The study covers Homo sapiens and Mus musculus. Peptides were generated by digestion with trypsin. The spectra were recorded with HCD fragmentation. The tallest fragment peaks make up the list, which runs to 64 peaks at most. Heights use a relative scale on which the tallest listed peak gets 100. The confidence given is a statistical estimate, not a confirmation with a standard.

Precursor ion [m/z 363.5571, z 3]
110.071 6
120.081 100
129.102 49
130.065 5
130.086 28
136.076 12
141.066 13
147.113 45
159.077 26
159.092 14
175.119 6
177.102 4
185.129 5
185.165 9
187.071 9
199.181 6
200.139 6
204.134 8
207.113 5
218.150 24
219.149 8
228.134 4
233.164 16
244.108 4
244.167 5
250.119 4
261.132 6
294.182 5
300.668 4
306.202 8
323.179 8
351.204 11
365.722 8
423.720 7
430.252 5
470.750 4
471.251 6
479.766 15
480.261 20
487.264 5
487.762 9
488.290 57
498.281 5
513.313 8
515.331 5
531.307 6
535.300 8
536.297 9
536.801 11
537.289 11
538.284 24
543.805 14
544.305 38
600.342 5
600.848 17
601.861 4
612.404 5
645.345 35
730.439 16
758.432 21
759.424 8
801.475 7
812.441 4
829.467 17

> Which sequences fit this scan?
IFRLNNIAK
Chance of being right: 98%
Other possibilities: none close

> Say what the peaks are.
Imm-F = 120.08, y1-H2O = 129.10, y1-NH3 = 130.09, y1 = 147.11, y2-H2O = 200.14, y2 = 218.15, a2 = 233.16, y8²⁺ = 488.29, internal-RLNN = 498.28, b4-NH3 = 513.31, internal-FRLN = 531.31, a6 = 730.44, b6 = 758.43

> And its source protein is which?
Calmin (CLMN, Q96JQ2, Homo sapiens), residues 91 to 99 (other genes whose proteins hold it: 1).